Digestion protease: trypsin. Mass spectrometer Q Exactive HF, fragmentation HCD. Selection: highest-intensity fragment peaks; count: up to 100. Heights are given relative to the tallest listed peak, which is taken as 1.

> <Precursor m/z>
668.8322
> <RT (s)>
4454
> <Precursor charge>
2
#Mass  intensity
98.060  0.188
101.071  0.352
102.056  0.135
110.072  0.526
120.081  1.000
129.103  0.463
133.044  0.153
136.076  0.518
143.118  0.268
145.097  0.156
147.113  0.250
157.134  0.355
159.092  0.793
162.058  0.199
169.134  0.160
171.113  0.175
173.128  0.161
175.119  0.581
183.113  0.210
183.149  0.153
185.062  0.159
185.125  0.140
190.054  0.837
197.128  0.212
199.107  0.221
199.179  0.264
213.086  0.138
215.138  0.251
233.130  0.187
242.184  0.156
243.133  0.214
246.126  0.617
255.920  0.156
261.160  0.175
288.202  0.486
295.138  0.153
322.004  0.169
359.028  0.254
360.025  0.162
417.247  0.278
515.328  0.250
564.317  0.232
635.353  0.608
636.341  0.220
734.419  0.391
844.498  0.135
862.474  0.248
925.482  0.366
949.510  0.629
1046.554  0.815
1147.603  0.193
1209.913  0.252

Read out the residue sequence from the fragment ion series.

The neutral mass is 1335.650 Da for the 2+ precursor at m/z 668.8322.

With water plus a proton (19.018) as the starting point, the y ladder from the C-terminus reads:
y1 175.119: +156.101 = R
y2 288.202: +113.083 = L/I
y3 417.247: +129.045 = E
y4 564.317: +147.070 = F
y5 635.353: +71.036 = A
y6 734.419: +99.066 = V
y7 862.474: +128.055 = Q
y8 949.510: +87.036 = S
y9 1046.554: +97.044 = P
y10 1147.603: +101.049 = T
From the last y ion to the intact peptide (MH+): 189.05 = M(+15.99) with the terminal +42.01

Calculated mass 1335.649 Da; matched peptide (+42.01)-M(+15.99)TPSQVAFEIR. Caveat: nothing in these steps tells L from I.

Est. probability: 99%
Peak annotations: 101.071 = imm Q, 102.056 = imm E, 120.081 = imm F, 162.058 = a1, 175.119 = y1, 190.054 = b1, 288.202 = y2, 417.247 = y3, 564.317 = y4, 635.353 = y5, 734.419 = y6, 862.474 = y7, 949.510 = y8, 1046.554 = y9, 1147.603 = y10